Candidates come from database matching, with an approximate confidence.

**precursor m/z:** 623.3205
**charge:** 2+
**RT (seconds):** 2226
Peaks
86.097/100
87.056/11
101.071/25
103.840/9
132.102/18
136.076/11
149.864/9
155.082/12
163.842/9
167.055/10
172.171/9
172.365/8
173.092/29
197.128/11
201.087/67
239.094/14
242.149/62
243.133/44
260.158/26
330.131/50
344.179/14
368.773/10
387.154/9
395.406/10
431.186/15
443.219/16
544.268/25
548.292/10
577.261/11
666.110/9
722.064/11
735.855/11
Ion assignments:
m/z 132.102: y1 +L
m/z 260.158: y2 +Q
m/z 201.087: b2 +AE
m/z 330.131: b3 +E
m/z 443.219: b4 +L
m/z 544.268: b5 +T
m/z 242.149: y2-H2O
m/z 243.133: y2-NH3
m/z 173.092: a2
m/z 431.186: internal TSQN
m/z 86.097: immonium L/I
m/z 87.056: immonium N
m/z 101.071: immonium Q
Candidate peptides:
- AEELTSQNIQL - 99%
Molecular formula: C52H88N14O21
Theoretical neutral mass: 1244.6248 Da
Precursor error: +1.3 ppm
Cleavages seen: 6 of 10
Protein: Cyclic AMP-dependent transcription factor ATF-7 (ATF7, P17544)
Protein's organism: Homo sapiens
Neutral mass: 1244.626 Da

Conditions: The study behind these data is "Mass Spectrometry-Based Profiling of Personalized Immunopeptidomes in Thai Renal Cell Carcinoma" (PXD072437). The sample under study is from Homo sapiens. Sample conditions: material: kidney tumour tissue; clinical group: renal cell carcinoma; extract: HLA class I immunopeptides (W6/32 immunoprecipitation); fraction: 3. The experiment did not involve protease digestion of the sample. The experiment used Q Exactive HF as its mass spectrometer.